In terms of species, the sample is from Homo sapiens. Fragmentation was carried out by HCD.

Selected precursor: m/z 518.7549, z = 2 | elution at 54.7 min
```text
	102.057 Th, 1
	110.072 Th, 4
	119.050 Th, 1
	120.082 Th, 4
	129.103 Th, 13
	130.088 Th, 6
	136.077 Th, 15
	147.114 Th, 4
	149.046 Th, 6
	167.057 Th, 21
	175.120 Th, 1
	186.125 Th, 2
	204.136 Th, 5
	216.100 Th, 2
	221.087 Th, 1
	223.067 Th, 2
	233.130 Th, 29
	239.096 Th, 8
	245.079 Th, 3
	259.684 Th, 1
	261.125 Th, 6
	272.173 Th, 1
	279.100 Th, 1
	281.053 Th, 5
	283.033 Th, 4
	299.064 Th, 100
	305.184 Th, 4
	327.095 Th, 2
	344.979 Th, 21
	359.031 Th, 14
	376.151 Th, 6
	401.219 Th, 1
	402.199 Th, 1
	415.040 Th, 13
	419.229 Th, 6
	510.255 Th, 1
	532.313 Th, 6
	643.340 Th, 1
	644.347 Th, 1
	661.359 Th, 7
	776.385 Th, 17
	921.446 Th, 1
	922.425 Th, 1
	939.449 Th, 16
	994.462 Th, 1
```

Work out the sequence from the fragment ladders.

Precursor m/z 518.7549 at 2+ works out to 1035.495 Da neutral mass.

y ions, from the C-terminus, starting at water plus a proton (19.018):
y1 147.114: +128.096 = K
y2 204.136: +57.022 = G
y3 305.184: +101.048 = T
y4 419.229: +114.045 = N
y5 532.313: +113.084 = L/I
y6 661.359: +129.046 = E
y7 776.385: +115.026 = D
y8 939.449: +163.064 = Y
Remainder from the last y ion to MH+: 97.05 = P

The b series goes from the N-terminus, and its starting value is a proton (1.007):
b2 261.125: +260.118 = a gap that fits L/I + M(+15.99), or P + Y (order open)
b3 376.151: +115.026 = D

Matched peptide: PYDELNTGK. Calculated mass: 1035.487 Da. Telling L from I takes more than these masses.

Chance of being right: 0.99
Explained peaks:
imm(E)	102.057
y1-H2O	129.103
y1-NH3	130.088
imm(Y)	136.077
y1	147.114
y2-H2O	186.125
y2	204.136
a2	233.130
b2	261.125
y3	305.184
b3	376.151
y4-H2O	401.219
y4-NH3	402.199
y4	419.229
y5	532.313
y6-H2O	643.340
y6	661.359
y7	776.385
y8-H2O	921.446
y8-NH3	922.425
y8	939.449